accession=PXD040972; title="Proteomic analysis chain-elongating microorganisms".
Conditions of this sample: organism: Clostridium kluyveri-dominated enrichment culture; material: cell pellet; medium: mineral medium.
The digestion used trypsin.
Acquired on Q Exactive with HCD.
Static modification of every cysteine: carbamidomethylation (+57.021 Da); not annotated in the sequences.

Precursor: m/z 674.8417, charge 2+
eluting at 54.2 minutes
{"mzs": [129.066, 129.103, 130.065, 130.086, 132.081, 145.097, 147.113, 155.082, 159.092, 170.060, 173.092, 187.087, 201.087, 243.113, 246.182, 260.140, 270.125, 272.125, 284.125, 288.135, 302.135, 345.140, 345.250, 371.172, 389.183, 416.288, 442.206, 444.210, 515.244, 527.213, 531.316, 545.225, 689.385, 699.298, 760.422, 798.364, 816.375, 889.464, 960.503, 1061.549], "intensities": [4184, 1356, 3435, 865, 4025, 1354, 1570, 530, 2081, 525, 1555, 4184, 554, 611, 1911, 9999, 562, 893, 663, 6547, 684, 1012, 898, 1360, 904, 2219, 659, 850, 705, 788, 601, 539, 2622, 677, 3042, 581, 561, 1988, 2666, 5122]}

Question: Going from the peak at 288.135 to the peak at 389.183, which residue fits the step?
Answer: The observed gap, 101.048, agrees with the residue mass of threonine (T), 101.048.

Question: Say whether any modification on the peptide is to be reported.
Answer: Yes - deamidation on N9.

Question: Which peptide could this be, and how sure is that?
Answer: TWTAEAGTN[+0.9840]AVVK - 99%

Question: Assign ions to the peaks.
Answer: 260.140 a2 | 288.135 b2 | 1061.549 y11 | 129.066 int AG | 760.422 y8 | 960.503 y10 | 689.385 y7 | 416.288 y4 | 159.092 W immonium | 889.464 y9 | 246.182 y2 | 147.113 y1 | 173.092 int TA | 371.172 b3-H2O | 129.103 y1-H2O | 145.097 int TA-CO | 345.140 int AGTN[+0.9840] | 389.183 b3 | 345.250 y3 | 272.125 int AEA | 130.086 y1-NH3 | 302.135 int TAE | 284.125 int TAE-H2O | 442.206 b4-H2O | 531.316 y5 | 270.125 b2-H2O | 201.087 int AE | 155.082 int TA-H2O

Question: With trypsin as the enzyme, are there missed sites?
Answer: None present.

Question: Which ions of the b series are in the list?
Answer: b2 and b3.

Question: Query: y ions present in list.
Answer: y1, y2, y3, y4, y5, y7, y8, y9, y10 and y11.